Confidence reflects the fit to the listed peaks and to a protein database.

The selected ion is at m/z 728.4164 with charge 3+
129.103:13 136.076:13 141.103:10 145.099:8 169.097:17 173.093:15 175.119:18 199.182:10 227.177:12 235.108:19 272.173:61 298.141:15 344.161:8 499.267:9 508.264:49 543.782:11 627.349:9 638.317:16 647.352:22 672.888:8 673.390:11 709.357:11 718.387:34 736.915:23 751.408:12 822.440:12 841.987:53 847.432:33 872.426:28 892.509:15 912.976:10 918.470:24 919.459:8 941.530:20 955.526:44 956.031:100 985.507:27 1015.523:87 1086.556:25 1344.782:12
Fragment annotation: 145.099 [a2] | 173.093 [b2] | 175.119 [y1] | 672.888 [y13^2+] | 673.390 [y13^2+ iso1] | 736.915 [y14^2+] | 822.440 [b8-17] | 841.987 [y16^2+] | 892.509 [y17^2+] | 955.526 [b19^2+] | 1344.782 [y13]
Top hit: TAINTPIQGSAADIIKLAMVR - probable
Mods: none
Monoisotopic mass: 2182.2144 Da
Protein match: DNA polymerase I (polA, A0A1M6FAG6)
Residues: 800-820
Precursor neutral mass: 2182.227 Da
Residues whose order the peaks leave open: T1-A2, I3-N4, P6-I7, G9-M19
Looks chimeric with: YALPTYYLIAPAEASSNLAR, 3+, precursor 728.72. Ions: 235.108 [b2] | 647.352 [y6] | 709.357 [b6] | 718.387 [y7] | 847.432 [y8] | 872.426 [b7] | 918.470 [y9] | 985.507 [b8] | 1015.523 [y10] | 1086.556 [y11]

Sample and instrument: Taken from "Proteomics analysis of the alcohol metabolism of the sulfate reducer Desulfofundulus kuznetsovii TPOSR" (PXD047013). Source species: Desulfofundulus sp. TPOSR. Protease used: trypsin. Instrument: Orbitrap Exploris 480 (fragmentation by HCD).